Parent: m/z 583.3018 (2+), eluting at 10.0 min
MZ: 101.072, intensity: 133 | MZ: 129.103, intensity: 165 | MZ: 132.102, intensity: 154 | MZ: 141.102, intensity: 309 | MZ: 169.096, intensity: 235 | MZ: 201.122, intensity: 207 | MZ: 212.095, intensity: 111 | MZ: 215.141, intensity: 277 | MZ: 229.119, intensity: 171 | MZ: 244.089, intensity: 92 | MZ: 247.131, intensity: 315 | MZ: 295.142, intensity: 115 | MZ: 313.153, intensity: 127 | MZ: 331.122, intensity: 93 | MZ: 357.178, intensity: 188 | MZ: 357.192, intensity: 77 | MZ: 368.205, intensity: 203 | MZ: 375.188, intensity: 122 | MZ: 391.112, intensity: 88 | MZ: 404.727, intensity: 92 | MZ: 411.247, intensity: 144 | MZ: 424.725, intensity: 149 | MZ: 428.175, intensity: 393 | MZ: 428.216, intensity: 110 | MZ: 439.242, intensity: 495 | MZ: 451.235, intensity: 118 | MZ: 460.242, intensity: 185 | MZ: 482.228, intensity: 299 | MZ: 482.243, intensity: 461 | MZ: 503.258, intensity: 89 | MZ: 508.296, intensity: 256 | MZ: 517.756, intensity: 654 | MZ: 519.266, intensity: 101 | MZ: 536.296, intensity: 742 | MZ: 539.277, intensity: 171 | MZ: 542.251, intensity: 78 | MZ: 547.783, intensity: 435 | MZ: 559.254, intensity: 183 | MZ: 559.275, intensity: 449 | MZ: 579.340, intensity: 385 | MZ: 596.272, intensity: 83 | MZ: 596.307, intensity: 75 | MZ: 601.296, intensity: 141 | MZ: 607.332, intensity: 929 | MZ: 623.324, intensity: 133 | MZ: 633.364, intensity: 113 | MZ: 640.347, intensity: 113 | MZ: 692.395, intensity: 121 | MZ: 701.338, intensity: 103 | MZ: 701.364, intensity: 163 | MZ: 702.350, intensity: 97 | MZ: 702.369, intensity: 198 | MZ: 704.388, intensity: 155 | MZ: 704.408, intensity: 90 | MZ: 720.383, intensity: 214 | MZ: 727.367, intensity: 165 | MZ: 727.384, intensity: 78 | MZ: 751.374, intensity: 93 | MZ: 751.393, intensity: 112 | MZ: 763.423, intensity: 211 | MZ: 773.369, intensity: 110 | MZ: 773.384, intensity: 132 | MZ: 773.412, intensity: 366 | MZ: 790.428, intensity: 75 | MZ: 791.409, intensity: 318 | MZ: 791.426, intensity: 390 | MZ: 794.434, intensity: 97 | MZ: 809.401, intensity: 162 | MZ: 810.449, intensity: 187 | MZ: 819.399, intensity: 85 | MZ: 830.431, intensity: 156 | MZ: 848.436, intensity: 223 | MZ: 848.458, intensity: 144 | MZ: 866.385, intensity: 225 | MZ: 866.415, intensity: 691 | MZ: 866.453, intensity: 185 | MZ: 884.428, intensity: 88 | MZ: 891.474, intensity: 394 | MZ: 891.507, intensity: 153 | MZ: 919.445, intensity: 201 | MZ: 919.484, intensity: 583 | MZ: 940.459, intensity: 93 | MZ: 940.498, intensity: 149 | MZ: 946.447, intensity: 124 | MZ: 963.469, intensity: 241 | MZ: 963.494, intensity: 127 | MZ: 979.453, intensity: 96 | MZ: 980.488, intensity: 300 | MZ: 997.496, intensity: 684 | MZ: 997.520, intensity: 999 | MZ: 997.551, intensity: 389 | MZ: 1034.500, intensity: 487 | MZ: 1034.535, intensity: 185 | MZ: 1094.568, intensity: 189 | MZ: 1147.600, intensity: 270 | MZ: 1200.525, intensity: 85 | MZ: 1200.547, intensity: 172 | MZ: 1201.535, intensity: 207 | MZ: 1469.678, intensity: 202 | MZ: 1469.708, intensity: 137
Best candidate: APGGRPAPSQDL
Estimated probability: 99%
Other contenders: nothing close
Theoretical neutral mass: 1164.5887 Da; Share of listed intensity explained: 48%; Bonds covered: 10 of 11; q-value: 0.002; From protein: Solute carrier family 38 member 10 (SLC38A10, Q9HBR0); Protein positions: 787-798; Species: Homo sapiens
Fragment ions: 607.332 [b7]; 536.296 [b6]; 997.496 [y10]; 517.756 [b11 2+]; 919.484 [b10]; 439.242 [b5]; 1034.500 [b11]; 559.275 [y5]; 547.783 [y11 2+]; 579.340 [a7]; 773.412 [b9-H2O]; 791.409 [b9]; 247.131 [y2]; 141.102 [a2]; 980.488 [y10-NH3]; 169.096 [b2]; 763.423 [a9]; 368.205 [internal PGGR]; 1094.568 [y11]; 357.178 [y3-H2O]; 866.453 [y8-NH3]; 460.242 [b10 2+]; 229.119 [y2-H2O]; 539.277 [y11-NH3 2+]; 727.367 [y7]; 704.388 [b8]; 132.102 [y1]; 940.498 [y9]; 411.247 [a5]; 101.072 [imm(Q)]; 313.153 [internal PSQ]; 375.188 [y3]; 451.235 [b10-H2O 2+]; 295.142 [internal PSQ-H2O]; 519.266 [b6-NH3]; 596.272 [internal PAPSQD]; 542.251 [y5-NH3]

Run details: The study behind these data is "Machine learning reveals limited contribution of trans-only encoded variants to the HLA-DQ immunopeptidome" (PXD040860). Sample origin: Homo sapiens. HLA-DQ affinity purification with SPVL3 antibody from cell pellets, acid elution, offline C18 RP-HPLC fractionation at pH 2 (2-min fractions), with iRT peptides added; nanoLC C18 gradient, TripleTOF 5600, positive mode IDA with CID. Sample details: run type: fraction series; strain: IHW09090; material: HLA-homozygous B lymphoblastoid cells; medium: RPMI with 15% fetal bovine serum and sodium pyruvate; extract: HLA-DQ-bound peptides (SPVL3 antibody affinity eluate); fraction: RP-HPLC fraction 16. Which protease was used? None; the peptides were measured undigested. MS instrument: TripleTOF 5600.